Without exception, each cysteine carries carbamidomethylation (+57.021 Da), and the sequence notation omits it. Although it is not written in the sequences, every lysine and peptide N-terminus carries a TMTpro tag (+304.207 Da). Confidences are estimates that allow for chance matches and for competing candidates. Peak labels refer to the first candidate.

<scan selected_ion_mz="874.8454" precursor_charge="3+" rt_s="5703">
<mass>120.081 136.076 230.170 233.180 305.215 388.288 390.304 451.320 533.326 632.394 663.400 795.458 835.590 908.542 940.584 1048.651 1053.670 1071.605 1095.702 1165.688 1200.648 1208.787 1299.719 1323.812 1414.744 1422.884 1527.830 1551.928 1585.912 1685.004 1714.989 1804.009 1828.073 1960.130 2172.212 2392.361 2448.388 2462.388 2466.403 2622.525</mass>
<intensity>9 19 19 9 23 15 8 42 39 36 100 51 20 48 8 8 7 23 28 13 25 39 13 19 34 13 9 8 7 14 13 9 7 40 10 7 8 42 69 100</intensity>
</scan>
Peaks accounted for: 451.32 y1, 663.40 y3, 1095.70 y4, 1208.79 y5, 1323.81 y6, 1422.88 y7, 1551.93 y8, 1714.99 y9, 1828.07 y10, 533.33 b2, 632.39 b3, 795.46 b4, 908.54 b5, 1071.61 b6, 1200.65 b7, 1299.72 b8, 1414.74 b9, 1527.83 b10, 1960.13 b11, 2172.21 b13, 390.30 a1, 2622.53 precursor, 136.08 Y immonium, 305.22 cleaved tag
Rank 1: IDVYLYEVDIKPDK
Conf.: secure
Also possible: n/a
Mods: only the fixed ones
Monoisotopic mass: 2621.5138 Da
Precursor mass error: +0.2 ppm
Explained intensity: 74%
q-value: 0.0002
Neutral mass: 2621.514 Da

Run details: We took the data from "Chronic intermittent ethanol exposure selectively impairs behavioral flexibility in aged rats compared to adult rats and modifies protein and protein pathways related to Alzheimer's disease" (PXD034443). Organism(s): Rattus norvegicus. Recorded for this sample: material: hippocampus; time: young adult (8 weeks old at start); tmt mix: ethanol gavage and water gavage rats; fraction: 6. Proteolysis: trypsin. Mass spectrometer: Q Exactive HF.